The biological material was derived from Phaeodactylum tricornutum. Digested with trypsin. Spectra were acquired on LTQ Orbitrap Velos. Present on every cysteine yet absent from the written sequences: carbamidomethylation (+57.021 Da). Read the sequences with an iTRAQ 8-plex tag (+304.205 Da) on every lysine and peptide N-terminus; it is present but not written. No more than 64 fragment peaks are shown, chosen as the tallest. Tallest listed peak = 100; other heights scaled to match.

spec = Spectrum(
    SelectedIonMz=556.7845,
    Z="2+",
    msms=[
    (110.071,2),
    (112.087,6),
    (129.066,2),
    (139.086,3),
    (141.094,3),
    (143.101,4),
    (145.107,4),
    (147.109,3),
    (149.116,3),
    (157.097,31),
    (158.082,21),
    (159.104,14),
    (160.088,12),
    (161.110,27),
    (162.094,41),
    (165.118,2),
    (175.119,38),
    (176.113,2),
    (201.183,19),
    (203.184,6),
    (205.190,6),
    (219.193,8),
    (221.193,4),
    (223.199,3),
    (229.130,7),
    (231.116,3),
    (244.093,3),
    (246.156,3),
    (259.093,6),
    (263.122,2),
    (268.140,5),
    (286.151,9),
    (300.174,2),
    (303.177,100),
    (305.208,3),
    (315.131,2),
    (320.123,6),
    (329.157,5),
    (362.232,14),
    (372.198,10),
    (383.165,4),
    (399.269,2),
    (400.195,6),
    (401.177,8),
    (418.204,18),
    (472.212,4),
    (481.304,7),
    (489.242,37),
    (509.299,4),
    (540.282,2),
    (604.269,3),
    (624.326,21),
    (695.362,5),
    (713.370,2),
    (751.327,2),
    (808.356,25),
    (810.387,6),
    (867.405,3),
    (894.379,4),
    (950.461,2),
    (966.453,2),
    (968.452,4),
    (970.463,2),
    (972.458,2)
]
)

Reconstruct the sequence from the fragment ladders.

The precursor appears at m/z 556.7845 with charge 2+; its neutral mass is 1111.554 Da.

y series, C-terminal end first, starting from the mass of water plus a proton (19.018):
y1 175.119: +156.101 = R
y2 246.156: +71.037 = A
y3 303.177: +57.021 = G
y4 418.204: +115.027 = possibly D
y5 489.242: +71.038 = A
y6 604.269: +115.027 = D
y7 751.327: +147.058 = F
MH+ exceeds the last y ion by 361.23, corresponding to G with the terminal +304.21

b ions read from the N-terminal end; the starting point is a proton (1.007):
b1 362.232: +361.225 = G with the terminal +304.21
b2 509.299: +147.067 = F
b3 624.326: +115.027 = D
b4 695.362: +71.036 = A
b5 810.387: +115.025 = possibly D
b6 867.405: +57.018 = G
Delta mass, final b ion to full peptide (MH+ minus water): 227.15 = perhaps A + R, or L/I + N, or Q + V (order unknown)

Sequence with mass gaps: GFDA(115.025 Da)GAR.

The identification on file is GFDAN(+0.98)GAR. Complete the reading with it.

115.025 = N(+0.98) (calculated 115.027)
Peptide mass: 1111.556 Da (calculated).

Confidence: high
Fragment annotation: 112.087 R-NH3 immonium, 129.066 internal GA, 175.119 y1+, 229.130 y2-NH3+, 244.093 internal AN(+0.98)G, 246.156 y2+, 286.151 y3-NH3+, 303.177 y3+, 315.131 internal AN(+0.98)GA, 362.232 b1+, 400.195 y4-H2O+, 401.177 y4-NH3+, 418.204 y4+, 472.212 y5-NH3+, 481.304 a2+, 489.242 y5+, 509.299 b2+, 604.269 y6+, 624.326 b3+, 695.362 b4+, 751.327 y7+, 810.387 b5+, 867.405 b6+